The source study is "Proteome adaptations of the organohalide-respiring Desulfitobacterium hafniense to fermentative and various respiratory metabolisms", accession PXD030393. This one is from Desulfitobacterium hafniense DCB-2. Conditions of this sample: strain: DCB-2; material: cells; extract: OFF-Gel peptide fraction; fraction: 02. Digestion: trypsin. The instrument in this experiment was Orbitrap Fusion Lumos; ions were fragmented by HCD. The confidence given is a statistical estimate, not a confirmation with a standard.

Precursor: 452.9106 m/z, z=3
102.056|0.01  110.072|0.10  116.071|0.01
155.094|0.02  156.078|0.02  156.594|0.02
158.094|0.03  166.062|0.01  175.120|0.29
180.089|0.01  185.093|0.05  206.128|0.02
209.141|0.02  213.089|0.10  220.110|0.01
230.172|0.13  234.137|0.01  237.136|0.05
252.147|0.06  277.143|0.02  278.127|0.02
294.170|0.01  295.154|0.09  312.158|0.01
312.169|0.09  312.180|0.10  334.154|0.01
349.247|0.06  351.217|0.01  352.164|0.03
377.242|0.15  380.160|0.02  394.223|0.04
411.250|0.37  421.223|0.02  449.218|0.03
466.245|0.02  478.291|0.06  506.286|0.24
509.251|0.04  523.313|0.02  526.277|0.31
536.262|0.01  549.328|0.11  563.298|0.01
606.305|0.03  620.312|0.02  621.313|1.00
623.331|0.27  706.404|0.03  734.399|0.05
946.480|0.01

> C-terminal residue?
R = arginine.

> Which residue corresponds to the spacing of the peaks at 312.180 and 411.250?
The distance between the peaks is 99.070, which fits the residue mass of valine (V), 99.068.

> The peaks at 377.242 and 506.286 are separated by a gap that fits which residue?
Here the gap is 129.044, a match for glutamate (E) with its residue mass of 129.043.

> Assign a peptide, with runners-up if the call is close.
[TMT6plex]-FEDLPDVHR
Certainty: almost certain, 99%

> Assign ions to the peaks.
621.313 is b3, 411.250 is y3, 526.277 is y4, 175.120 is y1, 623.331 is y5, 506.286 is b2, 377.242 is b1, 230.172 is whole tag, 213.089 is int. PD, 110.072 is imm(H), 312.180 is y2, 295.154 is y2-NH3, 312.169 is y5(2+), 478.291 is a2, 349.247 is a1, 237.136 is int. VH, 185.093 is int. PD-CO, 734.399 is b4, 394.223 is y3-NH3, 509.251 is y4-NH3, 158.094 is y1-NH3, 352.164 is int. DVH, 606.305 is y5-NH3, 449.218 is int. PDVH, 706.404 is a4, 156.594 is y2(2+), 206.128 is y3(2+), 209.141 is int. VH-CO, 102.056 is imm(E), 294.170 is y2-H2O, 946.480 is b6, 312.158 is int. PDV

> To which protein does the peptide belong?
Flavin reductase domain protein FMN-binding (Dhaf_2394, B8FTI9), residues 152 to 160.

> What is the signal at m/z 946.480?
m/z: 946.480 | Ion: b6 | Description: the first 6 residues (FEDLPD), charge 1+

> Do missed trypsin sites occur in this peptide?
No missed sites.

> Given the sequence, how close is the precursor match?
From the calculated m/z, 452.9085, an error of +4.6 ppm follows.